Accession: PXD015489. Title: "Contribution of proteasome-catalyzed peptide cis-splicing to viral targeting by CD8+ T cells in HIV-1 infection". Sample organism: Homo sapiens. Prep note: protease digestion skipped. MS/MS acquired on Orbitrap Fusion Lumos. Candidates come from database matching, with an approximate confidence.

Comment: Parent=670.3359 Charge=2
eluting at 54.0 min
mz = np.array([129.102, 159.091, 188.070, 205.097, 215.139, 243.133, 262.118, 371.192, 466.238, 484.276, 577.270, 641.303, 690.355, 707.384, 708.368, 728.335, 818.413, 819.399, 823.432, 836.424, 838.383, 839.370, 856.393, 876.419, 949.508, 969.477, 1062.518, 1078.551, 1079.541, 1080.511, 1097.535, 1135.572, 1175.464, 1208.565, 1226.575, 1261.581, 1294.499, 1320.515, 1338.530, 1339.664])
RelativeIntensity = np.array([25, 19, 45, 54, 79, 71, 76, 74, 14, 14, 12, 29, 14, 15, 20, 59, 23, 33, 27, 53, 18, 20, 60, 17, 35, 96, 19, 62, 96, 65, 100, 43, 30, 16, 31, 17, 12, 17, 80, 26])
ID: LEQLQSHIEGW
Assignment confidence: very high
PTMs: none
Formula: C60H90N16O19
Calculated mass: 1338.6568 Da
Backbone bonds with an ion: 10 of 10
Protein: Phosphatidylinositol 3,4,5-trisphosphate-dependent Rac exchanger 1 protein (PREX1, Q8TCU6)
Species: Homo sapiens
Peak assignments: 1097.54 = y9; 969.48 = y8; 215.14 = a2; 262.12 = y2; 371.19 = b3; 243.13 = b2; 1080.51 = y9-NH3; 1078.55 = b9; 856.39 = y7; 728.34 = y6; 205.10 = y1; 836.42 = b7; 1135.57 = b10; 949.51 = b8; 819.40 = b7-NH3; 1226.58 = y10; 641.30 = y5; 1339.66 = precursor; 818.41 = b7-H2O; 839.37 = y7-NH3; 159.09 = imm. W; 838.38 = y7-H2O; 1208.57 = y10-H2O; 484.28 = b4; 466.24 = internal-LQSH